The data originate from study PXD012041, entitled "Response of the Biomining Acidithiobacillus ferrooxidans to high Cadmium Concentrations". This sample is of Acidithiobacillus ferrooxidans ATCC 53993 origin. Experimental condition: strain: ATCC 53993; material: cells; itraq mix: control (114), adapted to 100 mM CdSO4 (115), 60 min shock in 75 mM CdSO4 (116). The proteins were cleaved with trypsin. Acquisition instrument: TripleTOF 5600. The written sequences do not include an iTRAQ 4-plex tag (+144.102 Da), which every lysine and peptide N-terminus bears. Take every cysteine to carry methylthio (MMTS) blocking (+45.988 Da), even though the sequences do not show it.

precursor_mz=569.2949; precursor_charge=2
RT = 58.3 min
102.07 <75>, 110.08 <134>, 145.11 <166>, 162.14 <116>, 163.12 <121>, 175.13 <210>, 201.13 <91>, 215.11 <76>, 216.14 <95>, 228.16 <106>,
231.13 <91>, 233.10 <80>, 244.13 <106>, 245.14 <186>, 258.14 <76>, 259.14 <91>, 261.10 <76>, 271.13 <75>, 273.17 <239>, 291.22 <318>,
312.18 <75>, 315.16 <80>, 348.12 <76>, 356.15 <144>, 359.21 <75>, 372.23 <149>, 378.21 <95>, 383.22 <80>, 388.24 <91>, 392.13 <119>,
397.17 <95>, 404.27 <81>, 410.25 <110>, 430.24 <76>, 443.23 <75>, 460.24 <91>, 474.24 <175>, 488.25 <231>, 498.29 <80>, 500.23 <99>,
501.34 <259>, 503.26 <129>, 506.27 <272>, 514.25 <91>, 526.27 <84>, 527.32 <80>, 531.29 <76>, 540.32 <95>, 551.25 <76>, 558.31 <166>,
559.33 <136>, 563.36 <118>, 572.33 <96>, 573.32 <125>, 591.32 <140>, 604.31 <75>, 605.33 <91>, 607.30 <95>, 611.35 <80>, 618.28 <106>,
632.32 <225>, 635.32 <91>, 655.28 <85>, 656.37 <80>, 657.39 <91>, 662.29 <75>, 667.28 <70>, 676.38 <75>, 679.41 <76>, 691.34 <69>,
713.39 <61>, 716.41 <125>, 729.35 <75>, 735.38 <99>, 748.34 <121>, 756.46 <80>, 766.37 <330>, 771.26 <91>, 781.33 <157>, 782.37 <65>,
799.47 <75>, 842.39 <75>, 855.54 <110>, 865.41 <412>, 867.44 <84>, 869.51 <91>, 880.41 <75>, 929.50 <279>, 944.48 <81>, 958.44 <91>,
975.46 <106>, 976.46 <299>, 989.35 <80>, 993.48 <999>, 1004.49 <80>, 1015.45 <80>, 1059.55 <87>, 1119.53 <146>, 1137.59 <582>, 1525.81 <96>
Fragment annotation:
  506.27 y4
  635.32 y5 +E
  766.37 y6 +M
  865.41 y7 +V
  372.23 b2 +QV
  632.32 b4 +ME
  259.14 y2-NH3
  618.28 y5-NH3
  748.34 y6-H2O
  1137.59 p
Peptide call: QVMEMVTR, probability 90%
Elemental formula: C44[13C]3H84N13[15N]O14S2 | Calculated mass: 1136.5804 Da | Error: -4.5 ppm | Bonds covered: 4 of 7 | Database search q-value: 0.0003 | Measured neutral mass: 1136.575 Da